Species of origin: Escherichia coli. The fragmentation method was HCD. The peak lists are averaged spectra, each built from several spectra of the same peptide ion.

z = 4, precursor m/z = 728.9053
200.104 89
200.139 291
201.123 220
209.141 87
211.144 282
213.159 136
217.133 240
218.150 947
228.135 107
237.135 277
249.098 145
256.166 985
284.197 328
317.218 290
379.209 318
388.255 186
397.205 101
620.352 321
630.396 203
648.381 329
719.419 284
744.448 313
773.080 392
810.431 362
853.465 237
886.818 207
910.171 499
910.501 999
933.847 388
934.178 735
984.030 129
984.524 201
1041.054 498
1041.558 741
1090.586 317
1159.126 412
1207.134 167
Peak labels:
  200.10 int(QA)
  200.14 y2-H2O+
  201.12 y2-NH3+
  209.14 int(HV-CO)
  213.16 int(VL)
  218.15 y2+
  237.14 int(HV)
  256.17 b3+
  284.20 int(AVL)
  317.22 y3+
  379.21 int(LQH)
  388.26 y4+
  630.40 y11++
  744.45 y13++
  773.08 y20+++
  853.47 y22+++
  910.17 y24+++
  910.50 y24+++ iso1
  933.85 y25+++
  934.18 y25+++ iso1
  984.03 y17++
  984.52 y17++ iso1
  1041.05 y18++
  1041.56 y18++ iso1
  1090.59 y19++
  1159.13 y20++
First choice: IAAVLQHVNSNYDIDLFRTLIQAVAK, probability 99%
Modified residues: none | Formula: C132H214N36O38 | Calculated mass: 2911.5920 Da | Matched intensity: 80% | Source protein: Alanine--tRNA ligase (alaS, P00957) | Position in protein: 244-269 | Protein's organism: Escherichia coli